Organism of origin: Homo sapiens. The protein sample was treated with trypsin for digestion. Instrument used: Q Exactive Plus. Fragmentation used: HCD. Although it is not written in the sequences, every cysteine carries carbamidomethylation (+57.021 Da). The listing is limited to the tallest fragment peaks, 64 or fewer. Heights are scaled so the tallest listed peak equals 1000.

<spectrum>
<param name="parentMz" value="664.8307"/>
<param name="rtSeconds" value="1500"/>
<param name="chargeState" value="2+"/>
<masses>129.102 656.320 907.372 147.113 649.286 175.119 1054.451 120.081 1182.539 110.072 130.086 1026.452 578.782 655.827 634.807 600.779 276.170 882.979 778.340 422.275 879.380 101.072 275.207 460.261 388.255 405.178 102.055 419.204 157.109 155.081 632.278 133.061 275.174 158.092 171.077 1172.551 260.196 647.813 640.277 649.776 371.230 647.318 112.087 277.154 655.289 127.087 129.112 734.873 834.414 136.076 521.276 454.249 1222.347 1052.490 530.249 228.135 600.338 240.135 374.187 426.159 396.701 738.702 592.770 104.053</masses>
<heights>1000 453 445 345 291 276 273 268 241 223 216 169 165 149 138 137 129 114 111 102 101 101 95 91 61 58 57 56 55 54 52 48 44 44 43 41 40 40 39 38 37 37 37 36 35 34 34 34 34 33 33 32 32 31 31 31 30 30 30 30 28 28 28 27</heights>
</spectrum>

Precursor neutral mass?
1327.647 Da = 2 × (m/z − 1.00728).

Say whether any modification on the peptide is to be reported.
No modifications to list.

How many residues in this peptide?
It contains 10 residues.

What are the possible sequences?
RFDTEEEFKK
Conf.: firm

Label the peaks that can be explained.
Imm-E 102.055, Imm-R-NH3 112.087, Imm-F 120.081, y1-H2O+ 129.102, a1+ 129.112, y1-NH3+ 130.086, y1+ 147.113, y2+ 275.207, int. FK 276.170, b3+ 419.204, y3+ 422.275, b5-NH3+ 632.278, b5+ 649.286, prec-H2O++ 655.827, prec-NH3++ 656.320, b6+ 778.340, a7+ 879.380, b7+ 907.372, a8+ 1026.452, b8+ 1054.451, y9+ 1172.551, b9+ 1182.539

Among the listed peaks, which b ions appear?
b3, b5, b6, b7, b8 and b9.